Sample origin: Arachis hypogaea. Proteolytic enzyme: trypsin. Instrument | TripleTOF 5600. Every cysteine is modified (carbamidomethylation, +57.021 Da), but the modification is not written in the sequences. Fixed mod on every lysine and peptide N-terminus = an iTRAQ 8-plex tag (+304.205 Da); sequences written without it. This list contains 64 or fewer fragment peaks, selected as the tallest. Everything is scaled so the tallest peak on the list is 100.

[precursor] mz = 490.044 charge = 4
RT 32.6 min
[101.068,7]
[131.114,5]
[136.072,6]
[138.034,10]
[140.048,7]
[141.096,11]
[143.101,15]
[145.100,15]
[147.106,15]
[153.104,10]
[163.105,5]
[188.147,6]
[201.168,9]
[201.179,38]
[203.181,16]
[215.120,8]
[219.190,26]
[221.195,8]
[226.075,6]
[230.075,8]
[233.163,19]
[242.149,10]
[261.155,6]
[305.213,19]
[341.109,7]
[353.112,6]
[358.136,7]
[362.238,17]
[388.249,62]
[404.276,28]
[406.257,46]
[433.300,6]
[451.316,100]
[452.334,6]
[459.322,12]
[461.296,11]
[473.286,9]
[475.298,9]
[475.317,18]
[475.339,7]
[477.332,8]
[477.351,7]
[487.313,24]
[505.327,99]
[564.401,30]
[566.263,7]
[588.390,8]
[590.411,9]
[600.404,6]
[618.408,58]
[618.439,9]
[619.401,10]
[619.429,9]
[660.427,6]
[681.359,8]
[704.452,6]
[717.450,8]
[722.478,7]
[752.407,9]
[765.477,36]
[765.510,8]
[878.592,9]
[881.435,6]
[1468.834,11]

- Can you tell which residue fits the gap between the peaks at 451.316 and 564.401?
  The gap amounts to 113.085; the matching residue is leucine or isoleucine (L/I) at residue mass 113.084.

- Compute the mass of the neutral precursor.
  Neutral mass: 1956.147 Da; formula: (m/z − 1.00728) × 4.

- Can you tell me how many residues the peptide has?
  A total of 12 residues.

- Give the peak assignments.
  - y1 +K, 451.316
- y2 +L, 564.401
- y4 +GT, 722.478
- b1 +T, 406.257
- b2 +V, 505.327
- b3 +L, 618.408
- b4 +F, 765.477
- y4-H2O, 704.452
- b2-H2O, 487.313
- b3-H2O, 600.404
- a2, 477.332
- a3, 590.411
- internal-ND, 230.075
- internal-LQ, 242.149
- internal-QND, 358.136
- whole tag, 305.213

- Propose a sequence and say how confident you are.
  TVLFLQNDGTLK (99%)